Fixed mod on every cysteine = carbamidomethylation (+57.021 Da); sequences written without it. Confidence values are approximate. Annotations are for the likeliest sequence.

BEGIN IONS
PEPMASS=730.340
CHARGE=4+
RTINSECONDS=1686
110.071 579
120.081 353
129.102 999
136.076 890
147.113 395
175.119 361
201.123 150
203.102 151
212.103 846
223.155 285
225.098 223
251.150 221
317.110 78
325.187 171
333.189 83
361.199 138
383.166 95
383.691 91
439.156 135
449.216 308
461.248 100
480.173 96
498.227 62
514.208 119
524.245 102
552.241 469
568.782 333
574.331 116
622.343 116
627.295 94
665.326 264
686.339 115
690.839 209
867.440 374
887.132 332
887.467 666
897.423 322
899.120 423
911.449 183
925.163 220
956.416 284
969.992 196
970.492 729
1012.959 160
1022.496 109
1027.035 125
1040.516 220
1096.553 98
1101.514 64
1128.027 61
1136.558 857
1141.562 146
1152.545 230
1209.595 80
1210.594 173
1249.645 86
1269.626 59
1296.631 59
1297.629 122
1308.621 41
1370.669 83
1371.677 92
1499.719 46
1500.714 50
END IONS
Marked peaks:
136.08: Y immonium
110.07: H immonium
552.24: b5
175.12: y1
120.08: F immonium
665.33: b6
1040.52: y8
1141.56: y9
361.20: y2
439.16: b4
1022.50: y8-H2O
524.25: a5
1371.68: y11 isotope
383.69: b7(2+)
1370.67: y11
1269.63: y10
1500.71: y12 isotope
1499.72: y12
Peptide: HGDEIITSTTSNYETQTFSSKTEWR, probability 0.90
Molecular formula: C125H188N34O47; Matched intensity: 27%; Backbone bonds with an ion: 11 of 24; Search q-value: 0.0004; Source protein: Pre-mRNA-processing-splicing factor 8 (PRPF8, Q6P2Q9); Residues: 2050-2074; Protein's organism: Homo sapiens; Residues the ladder does not order: H1-E4, S8-Y13, F18-E23

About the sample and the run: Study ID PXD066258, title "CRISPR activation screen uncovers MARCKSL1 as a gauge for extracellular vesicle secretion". Sample source (organism): Homo sapiens. The study asks how cells balance plasma membrane budding and late endosome fusion in extracellular vesicle release, following up a CRISPRa screen that identified MARCKSL1 as a regulator of CD63 surface display. These runs are gel bands from TurboID proximity biotinylation pull-downs used to find MARCKSL1 interaction partners in human cells. Digested with trypsin. MS2 fragmentation method: HCD.